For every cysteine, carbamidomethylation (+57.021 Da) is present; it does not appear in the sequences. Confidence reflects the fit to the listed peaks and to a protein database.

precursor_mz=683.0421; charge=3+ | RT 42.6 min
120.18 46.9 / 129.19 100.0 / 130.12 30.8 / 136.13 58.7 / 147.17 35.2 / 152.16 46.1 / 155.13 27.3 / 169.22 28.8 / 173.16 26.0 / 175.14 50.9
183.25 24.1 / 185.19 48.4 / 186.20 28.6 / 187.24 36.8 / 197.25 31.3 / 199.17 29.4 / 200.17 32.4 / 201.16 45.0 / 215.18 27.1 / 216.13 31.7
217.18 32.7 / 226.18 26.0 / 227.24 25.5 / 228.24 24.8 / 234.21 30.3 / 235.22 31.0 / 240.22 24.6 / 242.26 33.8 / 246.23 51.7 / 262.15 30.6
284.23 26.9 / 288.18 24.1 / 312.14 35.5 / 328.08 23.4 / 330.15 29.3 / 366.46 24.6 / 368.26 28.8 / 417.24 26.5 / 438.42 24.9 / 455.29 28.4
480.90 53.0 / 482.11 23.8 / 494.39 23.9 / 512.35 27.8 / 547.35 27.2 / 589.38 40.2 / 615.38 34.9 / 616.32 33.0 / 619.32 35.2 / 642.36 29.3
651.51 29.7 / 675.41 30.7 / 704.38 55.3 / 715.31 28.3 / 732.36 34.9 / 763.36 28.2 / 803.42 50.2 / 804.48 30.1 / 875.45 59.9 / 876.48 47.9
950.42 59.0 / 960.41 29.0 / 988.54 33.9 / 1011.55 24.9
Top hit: M[Oxidation]NKTQLIDVIAEKAELSK
Confidence: 99%
Runners-up: nothing close
Mods: oxidation on M1
Monoisotopic mass: 2046.1031 Da
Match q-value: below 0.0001
Species: Escherichia coli
Residues the ladder does not order: K3-T4, I7-D8, A14-L16
Peak annotations: 147.17 (y1); 234.21 (y2); 246.23 (b4++); 262.15 (b2); 330.15 (y3-NH3 or y9+++); 438.42 (y8++); 480.90 (b8++); 547.35 (y5); 619.32 (b5); 675.41 (y6); 715.31 (b6-NH3 or y13++); 732.36 (b6); 804.48 (y7); 875.45 (y8); 950.42 (y17++); 960.41 (b8); 988.54 (y9)

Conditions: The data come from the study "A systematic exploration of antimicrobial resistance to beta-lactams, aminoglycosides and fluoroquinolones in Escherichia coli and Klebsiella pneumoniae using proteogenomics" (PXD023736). Species of origin: Escherichia coli. Conditions of this sample: material: cell pellet; medium: Mueller-Hinton II broth; time: overnight culture. Proteolysis: trypsin. Precursors were fragmented using HCD; instrument: Orbitrap Fusion Lumos. The fragment scans are low resolution (about ±0.5 m/z).